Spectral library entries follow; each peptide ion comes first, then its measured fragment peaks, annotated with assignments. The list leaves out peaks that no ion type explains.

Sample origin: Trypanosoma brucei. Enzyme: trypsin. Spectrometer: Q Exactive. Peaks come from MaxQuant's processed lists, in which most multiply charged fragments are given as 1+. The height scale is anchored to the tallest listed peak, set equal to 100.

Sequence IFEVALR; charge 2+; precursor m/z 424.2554
	102.056:6 imm. E
	120.081:62 imm. F
	158.093:7 y1-NH3
	175.119:32 y1
	201.124:10 int EV-CO
	229.119:3 int EV
	233.165:46 a2
	249.123:6 int FE-CO
	261.160:13 b2
	271.177:5 y2-NH3
	277.119:8 int FE
	288.204:4 y2
	300.156:4 int EVA
	342.215:5 y3-NH3
	359.241:13 y3
	390.204:3 b3
	458.310:34 y4
	569.343:7 y5-H2O
	587.352:100 y5
	734.420:67 y6
Est. probability: 99%

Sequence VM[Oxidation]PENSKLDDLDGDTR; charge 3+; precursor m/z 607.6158
	102.055:10 imm. E
	175.119:86 y1
	247.111:25 b2
	276.166:81 y2
	323.136:6 int PEN-H2O
	341.145:24 int PEN
	448.213:24 y4
	556.269:9 int PENSK
	563.242:13 y5
	676.325:9 y6
	739.344:10 y13++
	791.348:11 y7
	906.376:19 y8
	1019.469:20 y9
	1147.548:5 y10
	1348.628:11 y12
	1574.729:100 y14
Est. probability: 99%

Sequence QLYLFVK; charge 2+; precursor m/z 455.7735
	101.072:8 a1
	120.081:49 imm. F
	129.103:39 y1-H2O
	130.087:33 y1-NH3
	136.076:100 imm. Y
	147.113:65 y1
	214.155:18 a2
	219.150:9 int FV-CO
	224.140:15 b2-H2O
	225.124:4 b2-NH3
	228.172:5 y2-H2O
	233.166:11 int LF-CO
	246.182:29 y2
	247.144:4 int FV
	249.160:12 int LY-CO
	261.160:11 int LF
	277.155:16 int LY
	387.202:12 b3-H2O
	388.187:9 b3-NH3
	393.250:44 y3
	424.224:18 int YLF
	500.284:34 b4-H2O
	506.335:31 y4
	647.360:36 b5-H2O
	669.398:42 y5
	782.475:5 y6
Est. probability: 99%

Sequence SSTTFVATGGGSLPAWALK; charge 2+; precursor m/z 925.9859
	120.081:9 imm. F
	129.103:5 y1-H2O
	147.113:11 y1
	159.092:5 imm. W
	219.150:5 int FV-CO
	247.144:5 int FV
	249.124:16 int TF
	258.106:5 b3-H2O
	260.198:8 y2
	331.235:15 y3
	348.193:6 int TFV
	355.176:9 int PAW
	359.156:31 b4-H2O
	377.165:6 b4
	426.215:21 int PAWA
	496.239:5 a5
	506.224:22 b5-H2O
	517.314:19 y4
	524.240:5 b5
	539.300:13 int PAWAL
	605.293:10 b6-H2O
	623.308:7 b6
	685.404:100 y6
	798.495:7 y7
	885.516:8 y8
	942.539:15 y9
	999.562:25 y10
	1056.586:59 y11
	1157.631:52 y12
	1210.662:8 y13-H2O
	1228.668:73 y13
	1327.742:25 y14
	1474.786:6 y15
Est. probability: 99%